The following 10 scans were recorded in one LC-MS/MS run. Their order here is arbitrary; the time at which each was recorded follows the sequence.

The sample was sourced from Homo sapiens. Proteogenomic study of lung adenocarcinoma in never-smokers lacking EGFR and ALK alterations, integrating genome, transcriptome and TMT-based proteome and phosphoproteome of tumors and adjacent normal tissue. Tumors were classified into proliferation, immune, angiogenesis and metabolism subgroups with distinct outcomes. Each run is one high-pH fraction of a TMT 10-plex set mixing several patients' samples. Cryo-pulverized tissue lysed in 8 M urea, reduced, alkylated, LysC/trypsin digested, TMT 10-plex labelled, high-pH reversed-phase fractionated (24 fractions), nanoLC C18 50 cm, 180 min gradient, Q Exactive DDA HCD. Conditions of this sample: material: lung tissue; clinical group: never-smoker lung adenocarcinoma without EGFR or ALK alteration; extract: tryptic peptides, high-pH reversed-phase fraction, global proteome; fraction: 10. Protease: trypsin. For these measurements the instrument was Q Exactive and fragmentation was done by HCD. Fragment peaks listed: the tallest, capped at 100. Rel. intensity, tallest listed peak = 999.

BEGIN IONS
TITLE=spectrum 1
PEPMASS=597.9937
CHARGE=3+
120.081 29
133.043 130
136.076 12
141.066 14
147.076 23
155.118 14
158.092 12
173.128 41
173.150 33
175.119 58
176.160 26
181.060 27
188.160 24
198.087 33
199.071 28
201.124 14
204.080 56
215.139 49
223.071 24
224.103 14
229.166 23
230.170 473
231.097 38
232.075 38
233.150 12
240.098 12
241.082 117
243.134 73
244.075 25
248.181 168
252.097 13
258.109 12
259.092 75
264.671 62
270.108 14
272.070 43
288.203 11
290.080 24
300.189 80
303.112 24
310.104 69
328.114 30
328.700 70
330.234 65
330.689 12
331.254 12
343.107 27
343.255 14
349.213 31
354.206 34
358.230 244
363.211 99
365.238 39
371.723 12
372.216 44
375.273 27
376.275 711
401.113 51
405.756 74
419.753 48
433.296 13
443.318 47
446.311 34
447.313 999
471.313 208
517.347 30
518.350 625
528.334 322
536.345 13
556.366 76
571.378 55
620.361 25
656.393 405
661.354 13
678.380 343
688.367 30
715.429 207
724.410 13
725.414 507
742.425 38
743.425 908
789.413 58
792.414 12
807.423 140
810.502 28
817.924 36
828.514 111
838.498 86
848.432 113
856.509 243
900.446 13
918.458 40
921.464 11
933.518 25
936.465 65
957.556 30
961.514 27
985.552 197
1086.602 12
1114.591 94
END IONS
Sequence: [TMT6plex]-QLGAGSIEEC[Carbamidomethyl]AAK[TMT6plex], probability 0.99
Identified fragments:
  376.28 y1 +K[TMT6plex]
  447.31 y2 +A
  518.35 y3 +A
  678.38 y4 +C[Carbamidomethyl]
  807.42 y5 +E
  936.47 y6 +E
  358.23 b1 +[TMT6plex]-Q
  471.31 b2 +L
  528.33 b3 +G
  656.39 b5 +AG
  743.43 b6 +S
  856.51 b7 +I
  985.55 b8 +E
  1114.59 b9 +E
  661.35 y4-NH3
  789.41 y5-H2O
  918.46 y6-H2O
  725.41 b6-H2O
  838.50 b7-H2O
  330.23 a1
  443.32 a2
  715.43 a6
  828.51 a7
  957.56 a8
  1086.60 a9
  173.13 internal SI-CO
  201.12 internal SI
  204.08 internal C[Carbamidomethyl]A-CO
  215.14 internal IE-CO
  231.10 internal EE-CO
  232.08 internal C[Carbamidomethyl]A
  241.08 internal EE-H2O
  243.13 internal IE
  259.09 internal EE
  272.07 internal EC[Carbamidomethyl]-H2O
  290.08 internal EC[Carbamidomethyl]
  303.11 internal C[Carbamidomethyl]AA
  133.04 imm C(cam)
  230.17 cleaved tag
tR = 124.7 min

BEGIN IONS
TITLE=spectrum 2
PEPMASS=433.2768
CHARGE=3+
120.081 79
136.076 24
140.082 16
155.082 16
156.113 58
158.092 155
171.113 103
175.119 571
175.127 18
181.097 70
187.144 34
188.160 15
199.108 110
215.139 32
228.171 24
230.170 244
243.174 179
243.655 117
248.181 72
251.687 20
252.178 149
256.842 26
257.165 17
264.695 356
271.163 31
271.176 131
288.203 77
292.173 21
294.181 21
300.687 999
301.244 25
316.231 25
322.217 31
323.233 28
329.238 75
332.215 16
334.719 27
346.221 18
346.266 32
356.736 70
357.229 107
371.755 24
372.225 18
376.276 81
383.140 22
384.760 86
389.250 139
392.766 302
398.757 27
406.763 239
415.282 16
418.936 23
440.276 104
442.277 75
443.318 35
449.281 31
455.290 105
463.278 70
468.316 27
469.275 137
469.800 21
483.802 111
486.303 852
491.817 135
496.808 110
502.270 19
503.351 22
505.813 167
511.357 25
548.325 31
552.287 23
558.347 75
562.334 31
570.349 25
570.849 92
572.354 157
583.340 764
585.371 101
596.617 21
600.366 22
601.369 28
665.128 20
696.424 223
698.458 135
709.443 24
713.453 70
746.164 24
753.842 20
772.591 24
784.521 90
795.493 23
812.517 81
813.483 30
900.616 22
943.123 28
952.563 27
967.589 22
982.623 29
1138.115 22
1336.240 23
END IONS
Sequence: [TMT6plex]-VRDIVPTLR, probability 0.99
Identified fragments:
  175.12 y1 +R
  288.20 y2 +L
  389.25 y3 +T
  486.30 y4 +P
  243.66 y4++
  585.37 y5 +V
  698.46 y6 +I
  813.48 y7 +D
  329.24 b1 +[TMT6plex]-V
  243.17 b2++ +R
  600.37 b3 +D
  300.69 b3++
  713.45 b4 +I
  357.23 b4++
  812.52 b5 +V
  406.76 b5++
  455.29 b6++ +P
  505.81 b7++ +T
  158.09 y1-NH3
  271.18 y2-NH3
  372.23 y3-NH3
  469.28 y4-NH3
  952.56 y8-NH3
  468.32 b2-NH3
  583.34 b3-NH3
  292.17 b3-NH3++
  696.42 b4-NH3
  795.49 b5-NH3
  496.81 b7-H2O++
  301.24 a1
  784.52 a5
  171.11 internal PT-CO
  181.10 internal PT-H2O
  187.14 internal TL-CO
  199.11 internal PT
  215.14 internal TL
  230.17 cleaved tag
tR = 124.5 min

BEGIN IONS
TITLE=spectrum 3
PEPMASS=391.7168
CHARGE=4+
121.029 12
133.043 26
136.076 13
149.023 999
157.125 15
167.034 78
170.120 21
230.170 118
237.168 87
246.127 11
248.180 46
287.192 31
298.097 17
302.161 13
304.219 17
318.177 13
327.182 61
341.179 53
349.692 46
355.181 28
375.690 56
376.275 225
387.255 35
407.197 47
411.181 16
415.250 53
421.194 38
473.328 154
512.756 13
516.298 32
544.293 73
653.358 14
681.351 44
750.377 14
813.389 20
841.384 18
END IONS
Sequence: [TMT6plex]-GQEHC[Carbamidomethyl]LHPK[TMT6plex], probability 0.99
Identified fragments:
  376.28 y1 +K[TMT6plex]
  473.33 y2 +P
  237.17 y2++
  287.19 b1 +[TMT6plex]-G
  415.25 b2 +Q
  544.29 b3 +E
  681.35 b4 +H
  341.18 b4++
  841.38 b5 +C[Carbamidomethyl]
  421.19 b5++
  387.26 a2
  516.30 a3
  653.36 a4
  813.39 a5
  411.18 internal HC[Carbamidomethyl]L
  133.04 imm C(cam)
  230.17 cleaved tag
tR = 70.8 min

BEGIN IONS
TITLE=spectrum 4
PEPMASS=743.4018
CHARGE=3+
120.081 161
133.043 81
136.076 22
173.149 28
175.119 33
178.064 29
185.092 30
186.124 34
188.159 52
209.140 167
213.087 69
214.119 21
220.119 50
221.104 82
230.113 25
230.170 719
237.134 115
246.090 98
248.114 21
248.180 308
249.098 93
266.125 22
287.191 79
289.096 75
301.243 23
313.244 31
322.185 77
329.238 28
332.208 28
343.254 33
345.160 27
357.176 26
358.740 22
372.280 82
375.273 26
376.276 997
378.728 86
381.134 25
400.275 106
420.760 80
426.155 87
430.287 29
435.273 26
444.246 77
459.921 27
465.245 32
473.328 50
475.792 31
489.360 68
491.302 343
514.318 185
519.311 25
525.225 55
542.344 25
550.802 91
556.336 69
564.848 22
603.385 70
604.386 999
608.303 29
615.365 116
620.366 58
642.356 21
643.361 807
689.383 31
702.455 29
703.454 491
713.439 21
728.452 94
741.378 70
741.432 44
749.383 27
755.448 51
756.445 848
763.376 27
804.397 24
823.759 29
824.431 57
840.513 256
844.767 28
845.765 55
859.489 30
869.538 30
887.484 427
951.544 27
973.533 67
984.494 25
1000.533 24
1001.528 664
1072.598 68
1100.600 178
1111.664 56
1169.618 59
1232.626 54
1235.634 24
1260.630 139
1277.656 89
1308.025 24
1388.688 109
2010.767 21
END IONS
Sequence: [TMT6plex]-GLNELMNVC[Carbamidomethyl]QHVLDK[TMT6plex], probability 0.99
Identified fragments:
  376.28 y1 +K[TMT6plex]
  491.30 y2 +D
  604.39 y3 +L
  703.45 y4 +V
  840.51 y5 +H
  420.76 y5++
  287.19 b1 +[TMT6plex]-G
  400.28 b2 +L
  514.32 b3 +N
  643.36 b4 +E
  756.45 b5 +L
  887.48 b6 +M
  1001.53 b7 +N
  1100.60 b8 +V
  1260.63 b9 +C[Carbamidomethyl]
  1388.69 b10 +Q
  763.38 b11++ +H
  951.54 y6-NH3
  984.49 b7-NH3
  804.40 b12-NH3++
  372.28 a2
  615.37 a4
  728.45 a5
  859.49 a6
  973.53 a7
  1072.60 a8
  1232.63 a9
  186.12 internal NV-CO
  209.14 internal HV-CO
  214.12 internal NV
  237.13 internal HV
  246.09 internal MN
  266.13 internal QH
  289.10 internal C[Carbamidomethyl]Q
  345.16 internal MNV
  357.18 internal LNE
  426.16 internal C[Carbamidomethyl]QH
  465.25 internal HVLD
  525.23 internal VC[Carbamidomethyl]QH
  133.04 imm C(cam)
  230.17 cleaved tag
tR = 159.9 min

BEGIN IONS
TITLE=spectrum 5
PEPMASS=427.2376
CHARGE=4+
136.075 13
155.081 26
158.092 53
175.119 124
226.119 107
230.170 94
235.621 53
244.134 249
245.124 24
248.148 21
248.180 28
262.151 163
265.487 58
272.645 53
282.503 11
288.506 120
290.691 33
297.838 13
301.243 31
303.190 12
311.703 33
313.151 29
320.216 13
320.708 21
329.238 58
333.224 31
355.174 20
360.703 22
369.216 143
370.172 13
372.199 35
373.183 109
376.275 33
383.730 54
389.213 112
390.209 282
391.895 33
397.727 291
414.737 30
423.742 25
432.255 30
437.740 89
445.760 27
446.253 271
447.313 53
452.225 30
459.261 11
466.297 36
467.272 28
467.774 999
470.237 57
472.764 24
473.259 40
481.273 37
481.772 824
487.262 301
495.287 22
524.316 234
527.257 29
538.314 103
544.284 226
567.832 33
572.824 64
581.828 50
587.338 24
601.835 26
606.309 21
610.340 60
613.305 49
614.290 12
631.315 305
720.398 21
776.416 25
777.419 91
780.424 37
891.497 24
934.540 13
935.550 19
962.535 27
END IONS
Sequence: [TMT6plex]-VHRDGPALSGPQSR, probability 0.99
Identified fragments:
  175.12 y1 +R
  262.15 y2 +S
  390.21 y3 +Q
  487.26 y4 +P
  244.13 y4++
  544.28 y5 +G
  272.65 y5++
  631.32 y6 +S
  329.24 b1 +[TMT6plex]-V
  466.30 b2 +H
  311.70 b3++ +R
  369.22 b4++ +D
  397.73 b5++ +G
  265.49 b5+++
  891.50 b6 +P
  446.25 b6++
  297.84 b6+++
  962.54 b7 +A
  481.77 b7++
  538.31 b8++ +L
  581.83 b9++ +S
  610.34 b10++ +G
  158.09 y1-NH3
  245.12 y2-NH3
  372.20 y3-H2O
  373.18 y3-NH3
  470.24 y4-NH3
  235.62 y4-NH3++
  527.26 y5-NH3
  613.31 y6-H2O
  614.29 y6-NH3
  303.19 b3-NH3++
  720.40 b4-NH3
  360.70 b4-NH3++
  777.42 b5-NH3
  389.21 b5-NH3++
  437.74 b6-NH3++
  472.76 b7-H2O++
  473.26 b7-NH3++
  572.82 b9-H2O++
  301.24 a1
  934.54 a7
  155.08 internal GP
  226.12 internal PQ
  313.15 internal PQS
  370.17 internal SGPQ
  230.17 cleaved tag
tR = 74.9 min

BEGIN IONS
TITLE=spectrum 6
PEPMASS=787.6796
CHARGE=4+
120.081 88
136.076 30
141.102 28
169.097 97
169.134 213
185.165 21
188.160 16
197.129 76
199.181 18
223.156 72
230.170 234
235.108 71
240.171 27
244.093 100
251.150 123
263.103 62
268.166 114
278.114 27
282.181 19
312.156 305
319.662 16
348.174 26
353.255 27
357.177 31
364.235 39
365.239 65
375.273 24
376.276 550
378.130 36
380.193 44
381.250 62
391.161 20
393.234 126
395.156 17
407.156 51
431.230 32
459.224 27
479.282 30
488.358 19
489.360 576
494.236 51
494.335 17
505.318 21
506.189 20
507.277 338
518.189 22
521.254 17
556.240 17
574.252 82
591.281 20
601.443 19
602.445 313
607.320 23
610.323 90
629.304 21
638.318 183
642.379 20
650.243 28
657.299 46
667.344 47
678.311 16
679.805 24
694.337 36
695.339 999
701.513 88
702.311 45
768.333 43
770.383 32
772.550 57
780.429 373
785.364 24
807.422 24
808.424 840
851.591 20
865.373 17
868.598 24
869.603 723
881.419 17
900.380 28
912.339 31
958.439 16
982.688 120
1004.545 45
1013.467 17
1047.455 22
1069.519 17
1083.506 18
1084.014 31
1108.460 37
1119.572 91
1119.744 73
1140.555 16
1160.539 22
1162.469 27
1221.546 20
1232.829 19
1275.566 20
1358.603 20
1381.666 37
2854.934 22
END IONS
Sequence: [TMT6plex]-YNMGLPVDFDQYNELHLPAVILK[TMT6plex], probability 0.99
Identified fragments:
  376.28 y1 +K[TMT6plex]
  489.36 y2 +L
  602.45 y3 +I
  701.51 y4 +V
  772.55 y5 +A
  869.60 y6 +P
  982.69 y7 +L
  1119.74 y8 +H
  1232.83 y9 +L
  393.23 b1 +[TMT6plex]-Y
  507.28 b2 +N
  638.32 b3 +M
  695.34 b4 +G
  808.42 b5 +L
  1004.55 b7 +PV
  1119.57 b8 +D
  1381.67 b10 +FD
  1083.51 b16++
  678.31 b4-NH3
  365.24 a1
  479.28 a2
  610.32 a3
  667.34 a4
  780.43 a5
  141.10 internal PA-CO
  169.10 internal PA
  169.13 internal PV-CO
  197.13 internal PV
  223.16 internal LH-CO
  235.11 internal DF-CO
  244.09 internal DQ
  251.15 internal LH
  263.10 internal DF
  268.17 internal GLP
  278.11 internal YN
  282.18 internal LPA
  312.16 internal PVD
  357.18 internal NEL
  364.24 internal LHL
  378.13 internal DFD
  380.19 internal ELH
  381.25 internal LPAV
  391.16 internal FDQ
  407.16 internal DQY
  459.22 internal PVDF
  494.24 internal NELH
  494.34 internal PAVIL
  506.19 internal DFDQ
  574.25 internal PVDFD
  702.31 internal PVDFDQ
  120.08 imm F
  136.08 imm Y
  230.17 cleaved tag
  1084.01 b16++ 13C
tR = 175.9 min

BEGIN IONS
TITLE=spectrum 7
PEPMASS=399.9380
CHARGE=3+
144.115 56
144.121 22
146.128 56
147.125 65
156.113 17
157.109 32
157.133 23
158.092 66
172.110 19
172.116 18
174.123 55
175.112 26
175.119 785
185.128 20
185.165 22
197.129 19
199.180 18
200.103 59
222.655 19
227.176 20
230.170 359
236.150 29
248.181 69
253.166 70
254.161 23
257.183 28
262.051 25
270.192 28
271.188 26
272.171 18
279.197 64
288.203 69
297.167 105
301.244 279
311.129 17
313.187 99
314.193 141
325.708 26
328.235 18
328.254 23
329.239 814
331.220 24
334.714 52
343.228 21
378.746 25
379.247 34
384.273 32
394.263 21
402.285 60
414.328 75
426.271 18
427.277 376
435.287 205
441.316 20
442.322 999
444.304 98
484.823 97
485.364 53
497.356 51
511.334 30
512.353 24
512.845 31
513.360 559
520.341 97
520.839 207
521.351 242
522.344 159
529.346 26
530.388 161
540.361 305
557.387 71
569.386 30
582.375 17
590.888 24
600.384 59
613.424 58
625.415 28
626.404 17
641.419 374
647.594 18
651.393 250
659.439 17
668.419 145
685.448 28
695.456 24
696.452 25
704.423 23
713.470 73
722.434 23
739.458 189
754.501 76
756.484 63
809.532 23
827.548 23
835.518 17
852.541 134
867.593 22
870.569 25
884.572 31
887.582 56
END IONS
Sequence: [TMT6plex]-VLAQLLRR, probability 0.99
Identified fragments:
  175.12 y1 +R
  331.22 y2 +R
  444.30 y3 +L
  222.66 y3++
  557.39 y4 +L
  279.20 y4++
  685.45 y5 +Q
  343.23 y5++
  756.48 y6 +A
  378.75 y6++
  435.29 y7++ +L
  329.24 b1 +[TMT6plex]-V
  442.32 b2 +L
  513.36 b3 +A
  641.42 b4 +Q
  754.50 b5 +L
  867.59 b6 +L
  157.11 y1-H2O
  158.09 y1-NH3
  314.19 y2-NH3
  427.28 y3-NH3
  540.36 y4-NH3
  668.42 y5-NH3
  334.71 y5-NH3++
  739.46 y6-NH3
  852.54 y7-NH3
  301.24 a1
  414.33 a2
  485.36 a3
  613.42 a4
  394.26 precursor-NH3+++
  157.13 internal LA-CO
  172.11 internal AQ-CO
  185.13 internal LA
  199.18 internal LL-CO
  200.10 internal AQ
  227.18 internal LL
  270.19 internal LR
  313.19 internal LAQ
  426.27 internal LAQL
  511.33 internal QLLR
  230.17 cleaved tag
tR = 140.2 min

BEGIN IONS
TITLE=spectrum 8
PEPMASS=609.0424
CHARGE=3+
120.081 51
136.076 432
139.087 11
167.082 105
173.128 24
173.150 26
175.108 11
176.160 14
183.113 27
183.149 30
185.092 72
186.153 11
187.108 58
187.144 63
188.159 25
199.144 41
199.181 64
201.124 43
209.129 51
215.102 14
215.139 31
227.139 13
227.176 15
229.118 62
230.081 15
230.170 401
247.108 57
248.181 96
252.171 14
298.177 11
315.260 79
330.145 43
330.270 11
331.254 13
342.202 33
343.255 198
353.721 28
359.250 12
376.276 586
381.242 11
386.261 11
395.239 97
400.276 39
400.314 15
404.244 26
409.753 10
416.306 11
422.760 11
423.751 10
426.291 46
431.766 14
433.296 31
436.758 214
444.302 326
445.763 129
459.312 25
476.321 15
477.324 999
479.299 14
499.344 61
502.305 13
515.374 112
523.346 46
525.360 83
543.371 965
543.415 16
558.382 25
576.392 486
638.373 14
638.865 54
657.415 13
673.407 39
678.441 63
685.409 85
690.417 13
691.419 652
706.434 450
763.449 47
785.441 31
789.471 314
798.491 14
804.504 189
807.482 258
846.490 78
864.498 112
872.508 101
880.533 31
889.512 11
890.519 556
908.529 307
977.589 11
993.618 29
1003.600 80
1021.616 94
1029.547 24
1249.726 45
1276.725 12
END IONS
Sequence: [TMT6plex]-LTVYTTLIDVTK[TMT6plex], probability 0.99
Identified fragments:
  376.28 y1 +K[TMT6plex]
  477.32 y2 +T
  576.39 y3 +V
  691.42 y4 +D
  804.50 y5 +I
  343.26 b1 +[TMT6plex]-L
  444.30 b2 +T
  543.37 b3 +V
  706.43 b4 +Y
  807.48 b5 +T
  908.53 b6 +T
  1021.62 b7 +L
  1249.73 b9 +ID
  359.25 y1-NH3
  459.31 y2-H2O
  558.38 y3-H2O
  673.41 y4-H2O
  426.29 b2-H2O
  525.36 b3-H2O
  789.47 b5-H2O
  890.52 b6-H2O
  1003.60 b7-H2O
  315.26 a1
  416.31 a2
  515.37 a3
  678.44 a4
  880.53 a6
  993.62 a7
  173.13 internal TV-CO
  183.11 internal TV-H2O
  187.11 internal DV-CO
  187.14 internal TL-CO
  199.18 internal LI-CO
  201.12 internal TV
  215.10 internal DV
  215.14 internal TL
  227.18 internal LI
  229.12 internal ID
  342.20 internal LID
  136.08 imm Y
  230.17 cleaved tag
tR = 171.0 min

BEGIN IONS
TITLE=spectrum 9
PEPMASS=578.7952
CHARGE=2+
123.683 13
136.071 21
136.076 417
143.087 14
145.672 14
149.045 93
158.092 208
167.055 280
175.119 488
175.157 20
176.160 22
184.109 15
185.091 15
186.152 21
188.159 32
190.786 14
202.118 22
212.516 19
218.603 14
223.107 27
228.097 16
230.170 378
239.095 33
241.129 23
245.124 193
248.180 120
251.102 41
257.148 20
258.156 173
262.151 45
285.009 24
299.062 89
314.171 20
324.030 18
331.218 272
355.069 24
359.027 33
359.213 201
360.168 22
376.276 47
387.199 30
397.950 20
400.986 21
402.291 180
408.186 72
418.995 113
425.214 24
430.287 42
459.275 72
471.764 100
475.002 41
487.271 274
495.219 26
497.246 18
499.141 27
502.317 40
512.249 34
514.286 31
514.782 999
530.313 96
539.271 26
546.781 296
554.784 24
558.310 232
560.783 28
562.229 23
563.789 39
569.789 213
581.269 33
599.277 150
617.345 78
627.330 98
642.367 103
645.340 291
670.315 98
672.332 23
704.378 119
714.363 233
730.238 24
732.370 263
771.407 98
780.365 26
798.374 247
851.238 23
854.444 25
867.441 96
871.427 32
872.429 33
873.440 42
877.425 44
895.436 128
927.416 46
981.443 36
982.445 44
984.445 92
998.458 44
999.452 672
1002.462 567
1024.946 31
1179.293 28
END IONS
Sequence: [TMT6plex]-EQASSYSR, probability 0.99
Identified fragments:
  175.12 y1 +R
  262.15 y2 +S
  425.21 y3 +Y
  512.25 y4 +S
  599.28 y5 +S
  670.32 y6 +A
  798.37 y7 +Q
  359.21 b1 +[TMT6plex]-E
  487.27 b2 +Q
  558.31 b3 +A
  645.34 b4 +S
  732.37 b5 +S
  895.44 b6 +Y
  158.09 y1-NH3
  245.12 y2-NH3
  408.19 y3-NH3
  495.22 y4-NH3
  581.27 y5-H2O
  780.37 y7-H2O
  627.33 b4-H2O
  714.36 b5-H2O
  877.43 b6-H2O
  331.22 a1
  459.28 a2
  530.31 a3
  617.35 a4
  704.38 a5
  867.44 a6
  569.79 precursor-H2O++
  223.11 internal SY-CO
  251.10 internal SY
  136.08 imm Y
  230.17 cleaved tag
tR = 73.1 min

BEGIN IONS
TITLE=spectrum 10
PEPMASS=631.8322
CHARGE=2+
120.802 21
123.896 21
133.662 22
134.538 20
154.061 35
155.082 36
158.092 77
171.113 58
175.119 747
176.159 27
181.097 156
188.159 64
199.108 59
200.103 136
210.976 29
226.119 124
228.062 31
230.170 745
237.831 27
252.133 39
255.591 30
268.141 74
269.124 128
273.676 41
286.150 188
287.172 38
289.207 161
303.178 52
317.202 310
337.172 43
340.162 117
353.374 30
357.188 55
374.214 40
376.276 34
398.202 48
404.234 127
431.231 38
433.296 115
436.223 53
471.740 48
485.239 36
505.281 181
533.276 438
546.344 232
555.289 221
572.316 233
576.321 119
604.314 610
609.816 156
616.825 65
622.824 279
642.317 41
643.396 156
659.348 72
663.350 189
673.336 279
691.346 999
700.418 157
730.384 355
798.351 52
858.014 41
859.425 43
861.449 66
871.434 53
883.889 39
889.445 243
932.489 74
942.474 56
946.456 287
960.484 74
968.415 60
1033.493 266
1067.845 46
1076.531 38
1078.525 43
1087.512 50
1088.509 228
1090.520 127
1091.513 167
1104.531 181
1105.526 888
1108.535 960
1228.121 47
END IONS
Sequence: [TMT6plex]-SSEASPTAQR, probability 0.99
Identified fragments:
  175.12 y1 +R
  303.18 y2 +Q
  374.21 y3 +A
  572.32 y5 +PT
  659.35 y6 +S
  730.38 y7 +A
  859.43 y8 +E
  946.46 y9 +S
  317.20 b1 +[TMT6plex]-S
  404.23 b2 +S
  533.28 b3 +E
  604.31 b4 +A
  691.35 b5 +S
  889.45 b7 +PT
  960.48 b8 +A
  158.09 y1-NH3
  286.15 y2-NH3
  357.19 y3-NH3
  555.29 y5-NH3
  642.32 y6-NH3
  673.34 b5-H2O
  871.43 b7-H2O
  942.47 b8-H2O
  289.21 a1
  505.28 a3
  576.32 a4
  663.35 a5
  861.45 a7
  932.49 a8
  622.82 precursor-H2O++
  171.11 internal PT-CO
  181.10 internal PT-H2O
  199.11 internal PT
  200.10 internal AQ
  398.20 internal PTAQ
  230.17 cleaved tag
tR = 69.0 min